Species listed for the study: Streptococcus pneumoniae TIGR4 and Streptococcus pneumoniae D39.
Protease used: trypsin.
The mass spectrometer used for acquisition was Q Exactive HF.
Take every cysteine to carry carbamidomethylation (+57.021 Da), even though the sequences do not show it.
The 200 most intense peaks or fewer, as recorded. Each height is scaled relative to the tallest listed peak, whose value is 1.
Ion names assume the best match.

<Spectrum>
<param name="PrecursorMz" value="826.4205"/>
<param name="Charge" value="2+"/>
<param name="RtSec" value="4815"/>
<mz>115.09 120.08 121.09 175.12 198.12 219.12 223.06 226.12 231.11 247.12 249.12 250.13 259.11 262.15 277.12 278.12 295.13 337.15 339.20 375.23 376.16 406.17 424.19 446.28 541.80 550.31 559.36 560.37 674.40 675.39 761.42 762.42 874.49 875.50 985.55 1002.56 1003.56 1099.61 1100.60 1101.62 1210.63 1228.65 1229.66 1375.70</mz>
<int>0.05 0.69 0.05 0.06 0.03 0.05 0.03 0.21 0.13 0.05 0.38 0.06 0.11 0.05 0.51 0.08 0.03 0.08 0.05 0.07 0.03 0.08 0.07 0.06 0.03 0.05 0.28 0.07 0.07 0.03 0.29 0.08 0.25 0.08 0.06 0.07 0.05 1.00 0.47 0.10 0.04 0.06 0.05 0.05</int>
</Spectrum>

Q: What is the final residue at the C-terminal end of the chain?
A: Arginine [R].

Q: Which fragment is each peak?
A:
- 175.12: y1 +R
- 262.15: y2 +S
- 375.23: y3 +L
- 446.28: y4 +A
- 559.36: y5 +L
- 761.42: y7 +SD
- 1002.56: y9 +QL
- 1099.61: y10 +P
- 550.31: y10^2+
- 1228.65: y11 +E
- 277.12: b2 +EF
- 424.19: b3 +F
- 541.80: y10-17^2+
- 1210.63: y11-18
- 259.11: b2-18
- 249.12: a2
- 198.12: internal PQ-28
- 226.12: internal PQ
- 339.20: internal PQL
- 120.08: F immonium
- 121.09: F immonium 13C
- 250.13: a2 13C
- 278.12: b2 13C
- 560.37: y5 13C
- 762.42: y7 13C
- 1003.56: y9 13C
- 1100.60: y10 13C
- 1229.66: y11 13C

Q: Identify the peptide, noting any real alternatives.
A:
  EFFEPQLSDLALSR [99%]

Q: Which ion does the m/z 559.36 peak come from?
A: m/z 559.36 is y5: the last 5 residues (LALSR), charge 1+.

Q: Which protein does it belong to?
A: Aminopeptidase (pepN, A0A0H2ZN13, Streptococcus pneumoniae), residues 802 to 815.

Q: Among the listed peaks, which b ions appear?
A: b2 and b3.

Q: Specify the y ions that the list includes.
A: y1, y2, y3, y4, y5, y7, y9, y10 and y11.